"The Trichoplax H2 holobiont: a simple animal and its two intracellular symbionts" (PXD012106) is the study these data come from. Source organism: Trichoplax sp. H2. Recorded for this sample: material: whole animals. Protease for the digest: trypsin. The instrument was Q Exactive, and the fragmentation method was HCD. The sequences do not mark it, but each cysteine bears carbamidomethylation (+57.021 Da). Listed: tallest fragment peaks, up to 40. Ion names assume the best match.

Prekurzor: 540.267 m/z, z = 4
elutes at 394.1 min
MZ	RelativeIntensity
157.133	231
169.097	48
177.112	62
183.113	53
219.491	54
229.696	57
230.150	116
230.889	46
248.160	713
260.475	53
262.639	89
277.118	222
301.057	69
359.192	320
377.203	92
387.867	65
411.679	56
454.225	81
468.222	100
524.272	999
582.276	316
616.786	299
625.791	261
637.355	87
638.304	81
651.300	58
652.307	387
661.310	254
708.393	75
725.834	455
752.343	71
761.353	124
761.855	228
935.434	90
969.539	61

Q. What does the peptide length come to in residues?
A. Number of residues: 19.

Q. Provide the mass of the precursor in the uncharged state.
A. 2157.039 Da, calculated as (m/z − 1.00728) × 4.

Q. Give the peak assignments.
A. y2 +TK 248.160, y3 +E 377.203, y4 +F 524.272, y4(2+) 262.639, y5 +I 637.355, y6 +A 708.393, y12(3+) 454.225, b6 651.300, b8 +FH 935.434, b8(2+) 468.222, b10(2+) +LD 582.276, b11(2+) +S 625.791, b12(2+) +A 661.310, b13(2+) +E 725.834, b14(2+) +A 761.353, y2-18 230.150, y3-18 359.192, b11-18(2+) 616.786, b12-18(2+) 652.307, b14-18(2+) 752.343, int(FE) 277.118, b14(2+) 13C 761.855

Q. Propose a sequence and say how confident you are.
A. LDDHGLFHLDSAEAIFETK
Est. probability: 99%
Other candidates: none

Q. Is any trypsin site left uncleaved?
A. It has none.

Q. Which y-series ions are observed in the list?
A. y2, y3, y4, y5, y6 and y12.